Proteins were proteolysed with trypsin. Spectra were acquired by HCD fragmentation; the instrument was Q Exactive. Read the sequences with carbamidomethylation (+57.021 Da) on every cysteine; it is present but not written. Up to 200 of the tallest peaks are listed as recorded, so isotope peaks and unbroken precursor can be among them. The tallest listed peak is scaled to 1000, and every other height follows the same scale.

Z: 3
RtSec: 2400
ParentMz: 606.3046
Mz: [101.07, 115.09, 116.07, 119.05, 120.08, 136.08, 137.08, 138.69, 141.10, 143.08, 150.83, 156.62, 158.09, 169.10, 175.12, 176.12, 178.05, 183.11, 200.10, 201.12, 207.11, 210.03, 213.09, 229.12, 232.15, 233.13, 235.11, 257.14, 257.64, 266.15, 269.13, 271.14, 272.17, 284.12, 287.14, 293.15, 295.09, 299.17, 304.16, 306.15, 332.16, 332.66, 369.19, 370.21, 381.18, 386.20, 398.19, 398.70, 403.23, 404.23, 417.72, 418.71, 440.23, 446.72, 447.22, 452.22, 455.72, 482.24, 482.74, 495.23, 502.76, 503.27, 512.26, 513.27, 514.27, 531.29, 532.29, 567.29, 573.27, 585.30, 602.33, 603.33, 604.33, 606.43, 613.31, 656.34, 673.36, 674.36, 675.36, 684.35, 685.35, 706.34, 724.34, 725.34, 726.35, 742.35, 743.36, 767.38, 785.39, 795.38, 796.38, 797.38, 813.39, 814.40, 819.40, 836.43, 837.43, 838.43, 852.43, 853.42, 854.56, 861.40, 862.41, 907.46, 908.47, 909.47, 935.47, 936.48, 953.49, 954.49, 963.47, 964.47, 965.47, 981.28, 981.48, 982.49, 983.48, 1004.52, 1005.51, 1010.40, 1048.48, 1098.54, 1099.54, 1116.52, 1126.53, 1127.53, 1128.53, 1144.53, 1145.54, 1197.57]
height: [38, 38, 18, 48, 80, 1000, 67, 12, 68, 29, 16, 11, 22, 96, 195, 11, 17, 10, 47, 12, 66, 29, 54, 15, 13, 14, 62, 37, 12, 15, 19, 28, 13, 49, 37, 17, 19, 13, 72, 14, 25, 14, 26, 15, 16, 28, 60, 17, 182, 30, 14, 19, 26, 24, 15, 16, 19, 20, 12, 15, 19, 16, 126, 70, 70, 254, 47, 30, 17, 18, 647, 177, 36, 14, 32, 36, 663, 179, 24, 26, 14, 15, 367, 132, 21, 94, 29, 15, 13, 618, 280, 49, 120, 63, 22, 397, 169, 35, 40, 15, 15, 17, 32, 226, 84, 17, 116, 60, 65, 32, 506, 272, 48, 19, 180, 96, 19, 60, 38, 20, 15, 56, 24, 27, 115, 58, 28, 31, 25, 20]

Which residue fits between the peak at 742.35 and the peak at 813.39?
Observed difference: 71.04. Matching residue: alanine (A). Residue mass: 71.04.

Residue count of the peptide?
It has 16 residues.

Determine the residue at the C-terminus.
Arginine, symbol R.

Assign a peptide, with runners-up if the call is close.
EPFRPDAPAYAAQVER, probability 0.99

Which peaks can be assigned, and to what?
175.12 -> y1 | 304.16 -> y2 | 403.23 -> y3 | 531.29 -> y4 | 266.15 -> y4(2+) | 602.33 -> y5 | 673.36 -> y6 | 836.43 -> y7 | 418.71 -> y7(2+) | 907.46 -> y8 | 1004.52 -> y9 | 502.76 -> y9(2+) | 742.35 -> b6 | 813.39 -> b7 | 455.72 -> b8(2+) | 981.48 -> b9 | 1144.53 -> b10 | 158.09 -> y1-NH3 | 287.14 -> y2-NH3 | 386.20 -> y3-NH3 | 514.27 -> y4-NH3 | 257.14 -> y4-H2O(2+) | 585.30 -> y5-NH3 | 293.15 -> y5-NH3(2+) | 656.34 -> y6-NH3 | 819.40 -> y7-NH3 | 512.26 -> b4-H2O | 724.34 -> b6-H2O | 795.38 -> b7-H2O | 398.19 -> b7-H2O(2+) | 446.72 -> b8-H2O(2+) | 963.47 -> b9-H2O | 482.24 -> b9-H2O(2+) | 1126.53 -> b10-H2O | 1197.57 -> b11-H2O | 785.39 -> a7 | 953.49 -> a9 | 115.09 -> internal-AA-CO | 141.10 -> internal-AP-CO | 143.08 -> internal-AA | 169.10 -> internal-AP | 200.10 -> internal-AQ | 201.12 -> internal-VE-CO | 207.11 -> internal-AY-CO | 213.09 -> internal-PD | 229.12 -> internal-VE | 235.11 -> internal-AY | 271.14 -> internal-AAQ | 284.12 -> internal-PDA | 299.17 -> internal-AQV | 306.15 -> internal-AYA | 332.16 -> internal-PAY | 369.19 -> internal-RPD | 370.21 -> internal-AAQV | 381.18 -> internal-PDAP | 440.23 -> internal-RPDA | 452.22 -> internal-PDAPA | 613.31 -> internal-PFRPD | 684.35 -> internal-PFRPDA | 101.07 -> immonium Q | 120.08 -> immonium F | 136.08 -> immonium Y | 137.08 -> immonium Y+i | 176.12 -> y1+i | 257.64 -> y4-H2O(2+)+i | 398.70 -> b7-H2O(2+)+i | 447.22 -> b8-H2O(2+)+i | 482.74 -> b9-H2O(2+)+i | 503.27 -> y9(2+)+i | 532.29 -> y4+i | 603.33 -> y5+i | 604.33 -> y5+2i | 674.36 -> y6+i | 675.36 -> y6+2i | 685.35 -> internal-PFRPDA+i | 725.34 -> b6-H2O+i | 726.35 -> b6-H2O+2i | 743.36 -> b6+i | 796.38 -> b7-H2O+i | 797.38 -> b7-H2O+2i | 814.40 -> b7+i | 837.43 -> y7+i | 838.43 -> y7+2i | 908.47 -> y8+i | 909.47 -> y8+2i | 954.49 -> a9+i | 964.47 -> b9-H2O+i | 965.47 -> b9-H2O+2i | 982.49 -> b9+i | 1127.53 -> b10-H2O+i | 1128.53 -> b10-H2O+2i | 1145.54 -> b10+i

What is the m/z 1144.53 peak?
The signal at m/z 1144.53 corresponds to b10, namely the first 10 residues (EPFRPDAPAY), charge 1+.

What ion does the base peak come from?
Identity of m/z 136.08: immonium Y - the immonium ion of tyrosine.